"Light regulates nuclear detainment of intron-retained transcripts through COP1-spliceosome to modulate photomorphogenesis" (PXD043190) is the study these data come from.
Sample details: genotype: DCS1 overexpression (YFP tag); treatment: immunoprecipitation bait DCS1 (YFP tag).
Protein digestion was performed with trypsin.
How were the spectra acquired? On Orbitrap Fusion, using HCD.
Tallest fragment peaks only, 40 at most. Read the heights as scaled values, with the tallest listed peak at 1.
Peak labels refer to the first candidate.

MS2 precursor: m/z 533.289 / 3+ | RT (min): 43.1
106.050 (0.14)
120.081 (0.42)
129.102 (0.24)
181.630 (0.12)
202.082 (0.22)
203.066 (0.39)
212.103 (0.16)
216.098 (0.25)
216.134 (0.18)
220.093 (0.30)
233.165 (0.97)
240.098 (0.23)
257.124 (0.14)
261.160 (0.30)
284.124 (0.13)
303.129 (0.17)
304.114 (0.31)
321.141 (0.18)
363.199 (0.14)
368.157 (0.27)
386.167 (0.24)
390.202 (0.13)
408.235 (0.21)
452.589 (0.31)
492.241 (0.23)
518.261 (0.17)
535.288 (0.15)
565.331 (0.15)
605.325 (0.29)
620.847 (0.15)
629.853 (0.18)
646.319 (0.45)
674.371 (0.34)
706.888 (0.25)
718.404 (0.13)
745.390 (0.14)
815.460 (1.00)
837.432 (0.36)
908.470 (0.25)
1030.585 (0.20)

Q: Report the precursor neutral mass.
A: The calculation (m/z − 1.00728) × 3 returns 1596.845 Da.

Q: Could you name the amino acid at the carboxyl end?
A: R (arginine).

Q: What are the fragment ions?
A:
y3 363.199
y4 492.241
y5 605.325
y6 718.404
y7 815.460
y7++ 408.235
y9 1030.585
y10++ 565.331
y11++ 629.853
y12+++ 452.589
y13++ 706.888
y11-H2O++ 620.847
int. GPE 284.124

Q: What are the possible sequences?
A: ANGPEVSKPLLETSR (0.99)